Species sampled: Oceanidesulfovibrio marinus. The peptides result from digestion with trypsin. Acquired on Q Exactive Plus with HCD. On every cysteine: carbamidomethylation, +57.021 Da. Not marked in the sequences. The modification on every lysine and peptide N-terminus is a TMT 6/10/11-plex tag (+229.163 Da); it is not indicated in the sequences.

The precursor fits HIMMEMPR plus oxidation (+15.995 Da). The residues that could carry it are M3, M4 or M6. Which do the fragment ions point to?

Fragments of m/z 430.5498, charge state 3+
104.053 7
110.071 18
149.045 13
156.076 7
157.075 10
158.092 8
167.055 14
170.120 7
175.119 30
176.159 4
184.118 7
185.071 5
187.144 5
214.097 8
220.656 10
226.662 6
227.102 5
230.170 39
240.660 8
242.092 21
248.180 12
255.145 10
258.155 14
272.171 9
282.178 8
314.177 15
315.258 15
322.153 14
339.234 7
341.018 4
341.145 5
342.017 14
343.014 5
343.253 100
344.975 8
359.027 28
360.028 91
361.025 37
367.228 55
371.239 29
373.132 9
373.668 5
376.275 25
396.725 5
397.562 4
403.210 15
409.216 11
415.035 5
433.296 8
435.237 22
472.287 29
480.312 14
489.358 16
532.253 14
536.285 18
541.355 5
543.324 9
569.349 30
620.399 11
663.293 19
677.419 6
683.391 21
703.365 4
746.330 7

The modification is on M3: HIM[+15.9949]MEMPR. On the basis of b3++ at 314.177 and y5 at 663.293, the site that fits is M3, not M4. b3++ at 314.177, y3 at 403.210 and y5 at 663.293 can be explained by M3 but not by M6.

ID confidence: 99%
Marked peaks: 175.12 = y1, 272.17 = y2, 403.21 = y3, 532.25 = y4, 663.29 = y5, 367.23 = b1, 184.12 = b1++, 480.31 = b2, 240.66 = b2++, 314.18 = b3++, 158.09 = y1-NH3, 255.15 = y2-NH3, 746.33 = y6-CH4SO, 339.23 = a1, 409.22 = precursor-CH4SO+++, 104.05 = immonium M, 110.07 = immonium H, 230.17 = tag ion